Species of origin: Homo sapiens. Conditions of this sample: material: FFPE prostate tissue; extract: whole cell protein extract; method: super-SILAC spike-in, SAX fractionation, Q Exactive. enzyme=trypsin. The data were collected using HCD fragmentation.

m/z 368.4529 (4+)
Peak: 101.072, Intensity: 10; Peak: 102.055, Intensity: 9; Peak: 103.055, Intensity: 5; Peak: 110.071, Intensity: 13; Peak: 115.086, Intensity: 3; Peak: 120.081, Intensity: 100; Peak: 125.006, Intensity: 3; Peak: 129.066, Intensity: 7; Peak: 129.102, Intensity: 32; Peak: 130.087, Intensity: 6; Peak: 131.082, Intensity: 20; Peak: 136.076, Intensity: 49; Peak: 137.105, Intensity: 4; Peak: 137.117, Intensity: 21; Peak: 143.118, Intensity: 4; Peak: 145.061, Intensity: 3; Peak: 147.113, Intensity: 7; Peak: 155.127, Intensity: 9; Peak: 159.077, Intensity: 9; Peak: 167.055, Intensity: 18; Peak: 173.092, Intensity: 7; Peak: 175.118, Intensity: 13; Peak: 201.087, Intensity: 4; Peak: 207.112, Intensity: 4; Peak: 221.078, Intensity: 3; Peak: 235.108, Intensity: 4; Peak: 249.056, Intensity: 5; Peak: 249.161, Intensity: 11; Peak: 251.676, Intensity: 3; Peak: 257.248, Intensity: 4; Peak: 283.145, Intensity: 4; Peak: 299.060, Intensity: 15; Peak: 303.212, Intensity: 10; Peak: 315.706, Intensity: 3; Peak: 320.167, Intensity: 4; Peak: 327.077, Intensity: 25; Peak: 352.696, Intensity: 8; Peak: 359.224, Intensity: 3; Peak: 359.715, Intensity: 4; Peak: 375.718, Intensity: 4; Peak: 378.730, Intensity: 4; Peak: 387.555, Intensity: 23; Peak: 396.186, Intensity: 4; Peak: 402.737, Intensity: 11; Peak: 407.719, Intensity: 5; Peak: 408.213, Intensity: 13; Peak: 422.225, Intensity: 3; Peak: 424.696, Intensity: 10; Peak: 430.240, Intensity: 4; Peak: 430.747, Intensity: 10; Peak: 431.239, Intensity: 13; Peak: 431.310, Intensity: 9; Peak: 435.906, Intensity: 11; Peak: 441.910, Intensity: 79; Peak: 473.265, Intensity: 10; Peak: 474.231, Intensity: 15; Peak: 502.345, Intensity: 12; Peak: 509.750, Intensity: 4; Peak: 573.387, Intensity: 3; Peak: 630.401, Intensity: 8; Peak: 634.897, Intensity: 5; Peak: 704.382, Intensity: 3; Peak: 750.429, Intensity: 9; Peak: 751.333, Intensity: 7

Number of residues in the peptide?
13 residues long.

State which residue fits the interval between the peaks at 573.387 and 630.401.
With a residue mass of 57.021, glycine (G) matches the gap of 57.014.

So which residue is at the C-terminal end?
Arginine, written R.

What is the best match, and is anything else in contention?
FYREASSGAAKKR
Estimated probability: 99%
Alternatives: none

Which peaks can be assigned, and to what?
  175.118 y1
  303.212 y2
  431.310 y3
  502.345 y4
  251.676 y4^2+
  573.387 y5
  630.401 y6
  315.706 y6^2+
  359.224 y7^2+
  402.737 y8^2+
  387.555 y11^3+
  441.910 y12^3+
  283.145 a2
  101.072 internal GA-CO
  129.066 internal GA
  131.082 internal AS-CO
  145.061 internal SG
  159.077 internal AS
  173.092 internal EA-CO
  201.087 internal EA
  102.055 Imm-E
  120.081 Imm-F
  136.076 Imm-Y

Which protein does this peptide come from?
Collagen alpha-1(VI) chain (COL6A1, P12109), residues 926 to 938.

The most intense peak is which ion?
At m/z 120.081 the ion is Imm-F, which denotes the immonium ion of phenylalanine.